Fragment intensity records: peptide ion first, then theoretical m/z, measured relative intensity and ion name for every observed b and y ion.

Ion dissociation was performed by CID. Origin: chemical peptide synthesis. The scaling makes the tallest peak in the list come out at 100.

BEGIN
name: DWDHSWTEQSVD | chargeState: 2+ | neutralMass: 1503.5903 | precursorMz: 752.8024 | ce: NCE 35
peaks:
686.2836 | 100 [b(11)++] / 678.2941 | 95 [y(6)] / 1185.4596 | 32 [b(9)] / 636.7495 | 30 [b(10)++] / 1057.4010 | 27 [b(8)] /
1272.4916 | 16 [b(10)] / 593.2334 | 14 [b(9)++] / 827.3107 | 13 [b(6)] / 928.3584 | 13 [b(7)] / 448.2038 | 11 [y(4)] /
695.2889 | 10 [y(11)++] / 417.1405 | 8 [b(3)] / 577.2464 | 8 [y(5)] / 320.1452 | 6 [y(3)] / 544.7358 | 6 [y(9)++] /
641.2314 | 5 [b(5)] / 233.1132 | 3 [y(2)] / 554.1994 | 3 [b(4)] / 864.3734 | 3 [y(7)] / 1203.4912 | 3 [y(10)] /
302.1135 | 2 [b(2)]
END

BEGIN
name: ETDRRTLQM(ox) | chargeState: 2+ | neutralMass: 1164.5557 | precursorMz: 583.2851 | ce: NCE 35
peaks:
410.7265 | 100 [y(6)++] / 518.7639 | 74 [y(8)++] / 500.7621 | 23 [b(8)++] / 508.2436 | 6 [y(4)] / 436.7329 | 3 [b(7)++]
END

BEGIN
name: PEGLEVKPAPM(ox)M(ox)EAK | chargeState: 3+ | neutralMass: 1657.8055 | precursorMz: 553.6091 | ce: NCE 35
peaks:
716.8624 | 100 [y(13)++] / 453.7066 | 47 [y(8)++] / 906.4059 | 36 [y(8)] / 781.3837 | 31 [y(14)++] / 625.3192 | 29 [b(6)] /
526.2507 | 24 [b(5)] / 721.3387 | 20 [b(13)++] / 227.1026 | 17 [b(2)] / 738.3161 | 16 [y(6)] / 369.6617 | 15 [y(6)++] /
631.8096 | 15 [y(11)++] / 753.4141 | 15 [b(7)] / 567.2883 | 14 [y(10)++] / 397.2082 | 10 [b(4)] / 218.1499 | 9 [y(2)] /
284.1241 | 7 [b(3)] / 517.7541 | 7 [y(9)++] / 461.2556 | 5 [b(9)++] / 688.3516 | 5 [y(12)++] / 425.7371 | 3 [b(8)++] /
756.8573 | 3 [b(14)++] / 809.3532 | 3 [y(7)] / 921.5040 | 3 [b(9)] / 494.2279 | 2 [y(4)] / 1034.5009 | 2 [y(9)] /
641.2633 | 1 [y(5)]
END

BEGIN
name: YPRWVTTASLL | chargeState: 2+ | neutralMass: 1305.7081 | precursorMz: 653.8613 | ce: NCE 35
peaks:
588.3140 | 100 [b(10)++] / 1062.5367 | 39 [b(9)] / 531.7720 | 35 [b(9)++] / 975.5047 | 35 [b(8)] / 702.3722 | 25 [b(5)] /
523.8033 | 20 [y(9)++] / 803.4199 | 17 [b(6)] / 245.1860 | 13 [y(2)] / 904.4676 | 13 [b(7)] / 488.2560 | 12 [b(8)++] /
605.3505 | 11 [y(6)] / 504.3028 | 9 [y(5)] / 1175.6207 | 7 [b(10)] / 332.2180 | 5 [y(3)] / 417.2245 | 5 [b(3)] /
890.4982 | 5 [y(8)] / 403.2551 | 4 [y(4)] / 603.3038 | 4 [b(4)] / 452.7374 | 3 [b(7)++] / 572.3297 | 3 [y(10)++] /
704.4189 | 1 [y(7)] / 1046.5994 | 1 [y(9)]
END

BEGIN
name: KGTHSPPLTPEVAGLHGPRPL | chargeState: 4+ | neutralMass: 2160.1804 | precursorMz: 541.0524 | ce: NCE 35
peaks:
415.5593 | 100 [b(12)+++] / 622.8353 | 88 [b(12)++] / 621.8513 | 75 [y(12)++] / 550.9824 | 43 [y(16)+++] / 672.3751 | 40 [y(13)++] /
460.2534 | 36 [b(9)++] / 448.5858 | 21 [y(13)+++] / 409.7296 | 17 [b(8)++] / 919.4996 | 13 [b(9)] / 777.4435 | 12 [y(15)++] /
508.7798 | 11 [b(10)++] / 511.2623 | 11 [b(5)] / 573.3250 | 9 [y(11)++] / 676.3889 | 8 [y(6)] / 353.1876 | 6 [b(7)++] /
677.3692 | 6 [b(20)+++] / 678.3691 | 6 [y(20)+++] / 728.9172 | 6 [y(14)++] / 818.4519 | 6 [b(8)] / 338.6981 | 5 [y(6)++] /
424.2303 | 5 [b(4)] / 825.9699 | 5 [y(16)++] / 395.2401 | 4 [y(7)++] / 482.3085 | 4 [y(4)] / 579.9930 | 4 [y(17)+++] /
459.2694 | 3 [y(9)++] / 518.6315 | 3 [y(15)+++] / 686.8646 | 3 [b(14)++] / 304.6612 | 2 [b(6)++] / 339.5382 | 2 [y(10)+++] /
256.1348 | 1 [b(5)++] / 423.7509 | 1 [y(8)++] / 439.2383 | 1 [b(13)+++] / 645.0182 | 1 [b(19)+++] / 658.3539 | 1 [b(13)++] /
743.4066 | 1 [b(15)++] / 846.4944 | 1 [y(8)]
END

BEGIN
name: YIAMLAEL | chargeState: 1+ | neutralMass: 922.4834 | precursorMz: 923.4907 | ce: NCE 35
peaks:
792.3961 | 100 [b(7)] / 663.3535 | 41 [b(6)] / 592.3163 | 19 [b(5)] / 479.2323 | 7 [b(4)] / 576.3062 | 6 [y(5)] /
647.3433 | 6 [y(6)] / 760.4274 | 6 [y(7)] / 445.2657 | 5 [y(4)] / 348.1918 | 3 [b(3)]
END

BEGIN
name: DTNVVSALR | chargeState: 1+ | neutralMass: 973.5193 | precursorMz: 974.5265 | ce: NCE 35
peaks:
859.4996 | 100 [y(8)] / 430.1932 | 4 [b(4)] / 687.3308 | 3 [b(7)] / 758.4519 | 3 [y(7)] / 800.4149 | 3 [b(8)] /
446.2722 | 2 [y(4)] / 529.2617 | 2 [b(5)] / 545.3406 | 2 [y(5)] / 644.4090 | 2 [y(6)] / 331.1248 | 1 [b(3)]
END

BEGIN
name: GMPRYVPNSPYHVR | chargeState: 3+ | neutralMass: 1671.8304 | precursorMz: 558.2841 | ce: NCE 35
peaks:
671.3624 | 100 [y(5)] / 704.3549 | 73 [b(6)] / 485.2487 | 59 [y(8)++] / 336.1848 | 53 [y(5)++] / 742.8915 | 50 [y(12)++] /
501.7449 | 37 [b(9)++] / 411.2463 | 27 [y(3)] / 758.3944 | 26 [y(6)] / 574.3096 | 23 [y(4)] / 379.7008 | 22 [y(6)++] /
1002.4825 | 22 [b(9)] / 458.2289 | 20 [b(8)++] / 550.2713 | 20 [b(10)++] / 969.4901 | 19 [y(8)] / 915.4506 | 16 [b(8)] /
700.3324 | 12 [b(12)++] / 749.8666 | 12 [b(13)++] / 872.4373 | 11 [y(7)] / 274.1874 | 7 [y(2)] / 352.6811 | 7 [b(6)++] /
401.2074 | 6 [b(7)++] / 605.2864 | 6 [b(5)] / 442.2231 | 5 [b(4)] / 175.1190 | 4 [y(1)] / 189.0692 | 4 [b(2)] /
436.7223 | 4 [y(7)++] / 631.8030 | 4 [b(11)++] / 206.1268 | 3 [y(3)++] / 287.6584 | 2 [y(4)++] / 534.7829 | 2 [y(9)++] /
694.3651 | 2 [y(11)++] / 801.4076 | 2 [b(7)]
END

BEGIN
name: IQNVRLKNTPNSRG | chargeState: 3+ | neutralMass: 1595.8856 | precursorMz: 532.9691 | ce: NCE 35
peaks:
678.3787 | 100 [y(12)++] / 631.3158 | 52 [y(6)] / 742.4080 | 43 [y(13)++] / 483.7958 | 35 [b(8)++] / 316.1616 | 21 [y(6)++] /
745.3588 | 20 [y(7)] / 611.3624 | 18 [b(5)] / 621.3573 | 16 [y(11)++] / 426.7743 | 15 [b(7)++] / 852.5414 | 13 [b(7)] /
242.1499 | 11 [b(2)] / 493.7725 | 7 [y(9)++] / 571.8231 | 7 [y(10)++] / 683.3835 | 7 [b(12)++] / 966.5844 | 7 [b(8)] /
356.1928 | 6 [b(3)] / 373.1830 | 5 [y(7)++] / 724.4464 | 5 [b(6)] / 437.2305 | 3 [y(8)++] / 455.2613 | 3 [b(4)] /
306.1848 | 2 [b(5)++] / 319.1725 | 2 [y(3)] / 433.2154 | 2 [y(4)]
END

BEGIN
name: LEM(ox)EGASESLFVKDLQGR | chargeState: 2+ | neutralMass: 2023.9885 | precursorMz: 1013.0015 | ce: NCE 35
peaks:
962.5418 | 100 [y(8)] / 716.4050 | 90 [y(6)] / 473.2831 | 80 [y(4)] / 1162.6578 | 80 [y(10)] / 891.9382 | 70 [y(16)++] /
1378.7325 | 70 [y(12)] / 588.3100 | 60 [y(5)] / 815.4734 | 50 [y(7)] / 753.8992 | 40 [y(14)++] / 1075.6259 | 40 [y(9)] /
1291.7004 | 40 [y(11)] / 1552.7200 | 40 [b(14)] / 818.4205 | 20 [y(15)++] / 1506.7911 | 20 [y(14)] / 360.1990 | 10 [y(3)] /
689.8699 | 10 [y(12)++] / 950.3771 | 10 [b(9)] / 1309.5980 | 10 [b(12)] / 1449.7697 | 10 [y(13)]
END

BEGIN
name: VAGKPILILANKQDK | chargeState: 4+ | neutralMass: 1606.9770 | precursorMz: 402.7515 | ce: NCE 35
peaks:
503.6435 | 100 [y(14)+++] / 479.9644 | 72 [y(13)+++] / 626.8848 | 26 [y(11)++] / 465.2744 | 13 [y(8)++] / 171.1128 | 6 [b(2)] /
521.8164 | 6 [y(9)++] / 460.9573 | 5 [y(12)+++] / 340.2287 | 3 [b(7)++] / 352.1903 | 3 [y(6)++] / 408.7323 | 3 [y(7)++] /
310.5187 | 2 [y(8)+++] / 390.1983 | 2 [y(3)] / 418.2590 | 2 [y(11)+++] / 566.3661 | 2 [b(6)] / 679.4501 | 2 [b(7)] /
173.4359 | 1 [y(4)+++] / 703.3734 | 1 [y(6)]
END